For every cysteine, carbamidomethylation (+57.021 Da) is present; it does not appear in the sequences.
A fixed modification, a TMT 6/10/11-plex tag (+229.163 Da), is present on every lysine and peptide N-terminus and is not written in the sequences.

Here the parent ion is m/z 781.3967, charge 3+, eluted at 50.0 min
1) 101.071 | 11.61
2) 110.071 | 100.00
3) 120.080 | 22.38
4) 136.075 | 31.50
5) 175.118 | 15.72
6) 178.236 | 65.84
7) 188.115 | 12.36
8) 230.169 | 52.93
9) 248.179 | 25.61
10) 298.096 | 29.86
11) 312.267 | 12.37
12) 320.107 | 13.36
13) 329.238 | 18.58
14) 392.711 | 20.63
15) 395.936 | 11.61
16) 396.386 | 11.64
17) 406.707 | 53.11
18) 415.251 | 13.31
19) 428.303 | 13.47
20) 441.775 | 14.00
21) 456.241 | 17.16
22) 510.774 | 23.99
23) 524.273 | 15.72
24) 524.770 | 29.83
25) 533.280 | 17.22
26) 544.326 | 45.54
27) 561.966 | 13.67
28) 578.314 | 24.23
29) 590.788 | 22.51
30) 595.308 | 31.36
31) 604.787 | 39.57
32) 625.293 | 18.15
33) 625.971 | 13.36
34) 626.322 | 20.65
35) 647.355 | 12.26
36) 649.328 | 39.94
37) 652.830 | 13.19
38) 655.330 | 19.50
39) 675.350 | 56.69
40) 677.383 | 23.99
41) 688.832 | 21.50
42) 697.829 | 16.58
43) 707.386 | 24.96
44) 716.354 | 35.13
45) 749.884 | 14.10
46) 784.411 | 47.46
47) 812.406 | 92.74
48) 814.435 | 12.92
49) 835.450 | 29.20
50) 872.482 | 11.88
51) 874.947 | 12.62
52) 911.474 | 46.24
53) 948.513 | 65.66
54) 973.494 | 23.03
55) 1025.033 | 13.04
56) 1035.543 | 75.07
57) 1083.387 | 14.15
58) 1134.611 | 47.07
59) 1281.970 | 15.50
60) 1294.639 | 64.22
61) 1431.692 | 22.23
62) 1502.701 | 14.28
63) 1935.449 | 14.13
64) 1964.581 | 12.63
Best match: VDSSGHVHCVSPLLYETGR
ID confidence: secure, 99%
Modifications: only the fixed ones; Chemical formula: C98[13C]4H161N28[15N]O32S; Monoisotopic mass: 2341.1688 Da; Protein match: Sushi domain containing 2 (SUSD2, A0ABI7ZJR8); Protein positions: 108-126; Observed mass: 2341.168 Da; Stretches of unproven order: D2-G5, P12-L14, Y15-G18
Peaks accounted for: 175.118 is y1, 625.293 is y5, 948.513 is y8, 1035.543 is y9, 1134.611 is y10, 1294.639 is y11, 1431.692 is y12, 716.354 is y12²⁺, 329.238 is b1, 675.350 is b5, 812.406 is b6, 406.707 is b6²⁺, 911.474 is b7, 456.241 is b7²⁺, 524.770 is b8²⁺, 604.787 is b9²⁺, 697.829 is b11²⁺, 688.832 is b11-H2O²⁺, 647.355 is a5, 784.411 is a6, 298.096 is internal-HC, 110.071 is imm H, 136.075 is imm Y, 230.169 is cleaved tag

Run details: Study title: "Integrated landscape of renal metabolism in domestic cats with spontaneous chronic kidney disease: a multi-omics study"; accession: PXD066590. The origin of the sample is Felis catus. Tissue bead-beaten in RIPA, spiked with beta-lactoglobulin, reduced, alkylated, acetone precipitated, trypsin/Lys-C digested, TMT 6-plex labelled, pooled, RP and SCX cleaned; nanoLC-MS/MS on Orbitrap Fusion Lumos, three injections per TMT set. The sample: material: kidney cortex. Proteolysis was carried out with trypsin. The instrument used was Orbitrap Fusion Lumos.